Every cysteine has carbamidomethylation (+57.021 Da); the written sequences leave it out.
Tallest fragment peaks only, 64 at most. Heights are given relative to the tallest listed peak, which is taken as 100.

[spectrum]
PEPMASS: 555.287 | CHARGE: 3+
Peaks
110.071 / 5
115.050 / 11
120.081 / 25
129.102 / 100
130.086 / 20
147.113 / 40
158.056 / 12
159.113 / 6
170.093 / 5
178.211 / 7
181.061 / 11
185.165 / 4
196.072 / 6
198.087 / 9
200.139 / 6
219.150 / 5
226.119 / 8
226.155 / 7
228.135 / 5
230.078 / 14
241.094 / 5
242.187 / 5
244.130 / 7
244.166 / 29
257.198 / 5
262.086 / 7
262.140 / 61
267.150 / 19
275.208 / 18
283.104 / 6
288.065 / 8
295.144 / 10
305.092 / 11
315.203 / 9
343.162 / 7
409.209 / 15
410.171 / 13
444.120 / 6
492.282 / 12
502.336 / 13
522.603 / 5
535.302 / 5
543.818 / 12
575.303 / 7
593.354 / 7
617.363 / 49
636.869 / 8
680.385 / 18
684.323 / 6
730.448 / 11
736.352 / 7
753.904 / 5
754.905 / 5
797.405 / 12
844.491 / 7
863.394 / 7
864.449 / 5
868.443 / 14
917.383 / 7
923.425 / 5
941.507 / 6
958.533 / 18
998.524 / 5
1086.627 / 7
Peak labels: 129.102 is y1-H2O+, 617.363 is y5+, 147.113 is y1+, 130.086 is y1-NH3+, 958.533 is y8+, 275.208 is y2+, 680.385 is y12++, 502.336 is y4+, 543.818 is y9++, 730.448 is y6+, 315.203 is SVK internal, 636.869 is y11++, 844.491 is y7+, 593.354 is y10++, 1086.627 is y9+, 343.162 is NID internal, 941.507 is y8-NH3+, 257.198 is y2-H2O+, 753.904 is y13++, 535.302 is y9-NH3++
Putative IDs:
- [+42.0106]-NM[+15.9949]SSVKNNIDNIKK with an M+1 precursor (confidence 85%)
- [+42.0106]-N[+0.9840]M[+15.9949]SSVKNNIDNIKK (confidence 5%)
The extra dalton could be deamidation or an isotope peak.
Molecular formula: C68H119N21O25S
Monoisotopic mass: 1661.8407 Da
Intensity explained: 45%
Neutral mass: 1662.839 Da (M+1 peak)
Stretches of unproven order: N11-I12

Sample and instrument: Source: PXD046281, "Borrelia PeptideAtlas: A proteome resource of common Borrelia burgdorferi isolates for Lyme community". The sample was obtained from Borreliella burgdorferi.